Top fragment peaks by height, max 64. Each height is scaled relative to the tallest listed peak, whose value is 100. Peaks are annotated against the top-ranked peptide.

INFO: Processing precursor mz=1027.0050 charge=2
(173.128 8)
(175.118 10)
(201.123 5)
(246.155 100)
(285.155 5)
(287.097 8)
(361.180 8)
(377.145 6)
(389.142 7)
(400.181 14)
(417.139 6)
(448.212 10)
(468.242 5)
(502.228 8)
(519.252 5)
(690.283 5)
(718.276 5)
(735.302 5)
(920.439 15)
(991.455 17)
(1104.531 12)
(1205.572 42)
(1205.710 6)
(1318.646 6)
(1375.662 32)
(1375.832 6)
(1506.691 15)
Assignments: y1 175.118, y2 246.155, y3 361.180, y4 448.212, y9 920.439, b3 285.155, b4 400.181, b7 735.302, b7-NH3 718.276, internal GND 287.097, internal NDF 377.145
Matches:
#1 LGNDFMGITLASSQAVSN(+0.98)AR | probable
Monoisotopic mass: 2051.9946 Da | Precursor mass error: +0.4 ppm | Bond coverage: 8 of 19 | Source protein: Glyoxalase domain-containing protein 4 (GLOD4, Q9HC38) | Protein positions: 97-116 | Taxon: Homo sapiens | Precursor neutral mass: 2051.995 Da | Order taken from the database: L1-N3, F5-G7, I8-A11, S12-V16

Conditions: Derived from Homo sapiens. The sample: clinical group: histologically normal; time: adult; material: CD8+ T cells; extract: basic reversed-phase peptide fractionation; method: basic reversed-phase fractionation, LTQ Orbitrap Elite; fraction: 27. Protease: trypsin. Peptide fragmentation: HCD.